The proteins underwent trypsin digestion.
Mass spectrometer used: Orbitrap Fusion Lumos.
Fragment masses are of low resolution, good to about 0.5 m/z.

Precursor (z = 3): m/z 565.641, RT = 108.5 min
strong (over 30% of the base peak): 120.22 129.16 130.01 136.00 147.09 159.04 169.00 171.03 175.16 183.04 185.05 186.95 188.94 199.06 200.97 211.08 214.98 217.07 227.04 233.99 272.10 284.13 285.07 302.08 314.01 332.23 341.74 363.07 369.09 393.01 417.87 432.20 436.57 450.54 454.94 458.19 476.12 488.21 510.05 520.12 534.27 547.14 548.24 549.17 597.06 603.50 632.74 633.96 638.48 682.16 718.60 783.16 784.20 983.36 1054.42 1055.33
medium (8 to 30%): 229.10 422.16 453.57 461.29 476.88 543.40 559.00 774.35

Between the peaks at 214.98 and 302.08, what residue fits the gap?
Gap: 87.10 | Match: serine (S) | Residue mass: 87.03

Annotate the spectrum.
783.16: y7
214.98: b2
983.36: y9
175.16: y1
186.95: a2
632.74: y12^2 or b12^2
1054.42: y10
432.20: y4
784.20: y7 13C
1055.33: y10 13C
302.08: b3
682.16: y6
422.16: y12^3

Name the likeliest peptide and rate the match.
VDSEPLASLTLHLGSR (0.99)

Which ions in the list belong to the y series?
y1, y4, y6, y7, y9, y10 and y12.

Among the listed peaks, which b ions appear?
b2 and b3.

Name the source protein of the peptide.
Sialoadhesin (SIGLEC1, Q9BZZ2), residues 1556 to 1571.

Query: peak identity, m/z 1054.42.
Peak m/z 1054.42 -> y10: the last 10 residues (ASLTLHLGSR), charge 1+.